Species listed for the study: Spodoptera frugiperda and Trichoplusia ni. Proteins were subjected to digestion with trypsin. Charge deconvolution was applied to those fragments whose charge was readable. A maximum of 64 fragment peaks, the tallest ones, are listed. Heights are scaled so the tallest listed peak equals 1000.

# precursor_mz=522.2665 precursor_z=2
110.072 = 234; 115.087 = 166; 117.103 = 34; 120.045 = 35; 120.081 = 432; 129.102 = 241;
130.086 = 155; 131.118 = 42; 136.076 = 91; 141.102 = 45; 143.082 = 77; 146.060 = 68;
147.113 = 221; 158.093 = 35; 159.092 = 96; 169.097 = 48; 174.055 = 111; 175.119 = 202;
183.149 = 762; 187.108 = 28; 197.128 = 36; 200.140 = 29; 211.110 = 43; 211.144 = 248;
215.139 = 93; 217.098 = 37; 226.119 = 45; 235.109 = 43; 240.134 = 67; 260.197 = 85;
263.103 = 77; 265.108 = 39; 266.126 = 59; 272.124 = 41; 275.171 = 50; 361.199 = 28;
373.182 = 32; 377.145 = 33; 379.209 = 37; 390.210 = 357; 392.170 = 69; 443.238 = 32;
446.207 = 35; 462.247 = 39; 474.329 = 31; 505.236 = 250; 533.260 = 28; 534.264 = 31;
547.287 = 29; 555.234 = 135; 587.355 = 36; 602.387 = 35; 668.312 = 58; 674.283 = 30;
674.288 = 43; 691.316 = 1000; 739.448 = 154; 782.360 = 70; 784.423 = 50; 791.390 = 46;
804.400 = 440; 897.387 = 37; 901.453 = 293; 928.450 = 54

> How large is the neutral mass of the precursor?
Neutral mass = 2 × (m/z − 1.00728) = 1042.518 Da.

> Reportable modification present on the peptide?
No reportable modification.

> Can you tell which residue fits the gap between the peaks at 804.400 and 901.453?
The residue matching the gap of 97.053 is proline (P), residue mass 97.053.

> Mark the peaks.
a2 at 115.087; int. AP-CO at 141.102; b2 at 143.082; y1-NH3 at 158.093; immonium W at 159.092; int. AP at 169.097; y1 at 175.119; int. PL-CO at 183.149; int. PL at 211.144; b3 at 240.134; y3-NH3 at 373.182; y3 at 390.210; y4 at 505.236; y5-NH3 at 674.288; y5 at 691.316; y6 at 804.400; y7 at 901.453

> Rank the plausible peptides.
AAPLWDSQR (near certain)